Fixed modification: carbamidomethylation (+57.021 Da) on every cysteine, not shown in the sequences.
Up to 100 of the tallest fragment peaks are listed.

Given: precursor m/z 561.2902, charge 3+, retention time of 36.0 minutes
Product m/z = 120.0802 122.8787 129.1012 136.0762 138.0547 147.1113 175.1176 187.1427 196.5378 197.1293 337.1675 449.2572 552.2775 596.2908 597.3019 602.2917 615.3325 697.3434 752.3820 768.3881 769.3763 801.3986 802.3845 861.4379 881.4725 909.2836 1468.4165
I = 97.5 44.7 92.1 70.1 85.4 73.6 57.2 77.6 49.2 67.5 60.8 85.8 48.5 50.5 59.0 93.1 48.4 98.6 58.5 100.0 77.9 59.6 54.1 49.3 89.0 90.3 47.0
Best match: AM(+15.99)VVNAAQLATYSQAK
Conf.: very likely
Elemental formula: C72H120N20O24S | Monoisotopic mass: 1680.8505 Da | Mass error: -1.0 ppm | Bonds covered: 5 of 15 | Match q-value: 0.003 | Observed mass: 1680.849 Da | Stretches of unproven order: A1-A6, A7-Q8, T11-A15
Peak labels:
* 147.1113 = y1
* 697.3434 = y6
* 768.3881 = y7
* 881.4725 = y8
* 602.2917 = b6
* 801.3986 = b8
* 129.1012 = y1-H2O
* 136.0762 = Imm-Y

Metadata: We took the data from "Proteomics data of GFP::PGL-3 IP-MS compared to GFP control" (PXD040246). Sample: Caenorhabditis elegans. Conditions of this sample: material: embryos; treatment: heat stress (26 °C); extract: GFP-Trap immunoprecipitation. Peptides were generated by digestion with trypsin. Instrument used: Orbitrap Exploris 480. Fragmentation used: HCD.